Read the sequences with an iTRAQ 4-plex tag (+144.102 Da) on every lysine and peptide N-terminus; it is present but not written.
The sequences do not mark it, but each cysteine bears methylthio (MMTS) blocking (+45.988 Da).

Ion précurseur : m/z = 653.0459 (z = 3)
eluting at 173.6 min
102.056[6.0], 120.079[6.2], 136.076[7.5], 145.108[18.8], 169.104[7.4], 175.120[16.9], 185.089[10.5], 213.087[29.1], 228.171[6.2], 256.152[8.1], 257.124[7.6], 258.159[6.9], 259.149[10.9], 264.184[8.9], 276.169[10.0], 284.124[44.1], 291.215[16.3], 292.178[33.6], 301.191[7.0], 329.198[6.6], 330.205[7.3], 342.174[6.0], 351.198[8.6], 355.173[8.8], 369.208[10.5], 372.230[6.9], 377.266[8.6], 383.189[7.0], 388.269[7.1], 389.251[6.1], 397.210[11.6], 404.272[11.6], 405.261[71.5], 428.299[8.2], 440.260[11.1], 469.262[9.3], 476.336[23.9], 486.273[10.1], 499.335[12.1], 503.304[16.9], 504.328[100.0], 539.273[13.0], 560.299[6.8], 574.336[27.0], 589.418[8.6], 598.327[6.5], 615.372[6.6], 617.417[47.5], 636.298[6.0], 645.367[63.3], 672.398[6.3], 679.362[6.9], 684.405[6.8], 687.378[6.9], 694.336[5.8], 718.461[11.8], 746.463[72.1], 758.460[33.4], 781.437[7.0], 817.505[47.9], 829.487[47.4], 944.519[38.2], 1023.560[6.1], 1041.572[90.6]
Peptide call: FLVLEAVPDALAANITR
Confidence: 0.99
Modified residues: only the fixed ones
Chemical formula: C87[13C]3H149N22[15N]O25
Theoretical neutral mass: 1956.1166 Da
Precursor error: -0.4 ppm
Explained intensity: 76%
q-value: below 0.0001
Protein match: 3-methyl-2-oxobutanoate hydroxymethyltransferase (panB, B5ES07)
Organism: Acidithiobacillus ferrooxidans
Measured neutral mass: 1956.116 Da
Labelled peaks: [(102.056, "imm(E)"), (120.079, "imm(F)"), (145.108, "tag ion"), (175.120, "y1"), (213.087, "int PD"), (257.124, "int AAN"), (258.159, "y2-H2O"), (264.184, "a1"), (276.169, "y2"), (284.124, "int PDA"), (292.178, "b1"), (372.230, "y3-NH3"), (377.266, "a2"), (389.251, "y3"), (397.210, "int EAVP"), (405.261, "b2"), (476.336, "a3"), (486.273, "y4-NH3"), (504.328, "b3"), (574.336, "y5"), (589.418, "a4"), (617.417, "b4"), (645.367, "y6"), (718.461, "a5"), (746.463, "b5"), (758.460, "y7"), (817.505, "b6"), (829.487, "y8"), (944.519, "y9"), (1023.560, "y10-H2O"), (1041.572, "y10")]

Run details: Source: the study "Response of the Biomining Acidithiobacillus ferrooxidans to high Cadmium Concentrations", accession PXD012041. The sample was obtained from Acidithiobacillus ferrooxidans ATCC 53993. The sample: strain: ATCC 53993; material: cells; itraq mix: control (114), adapted to 100 mM CdSO4 (115), 60 min shock in 75 mM CdSO4 (116). The digestion used trypsin. Mass spectrometer: TripleTOF 5600.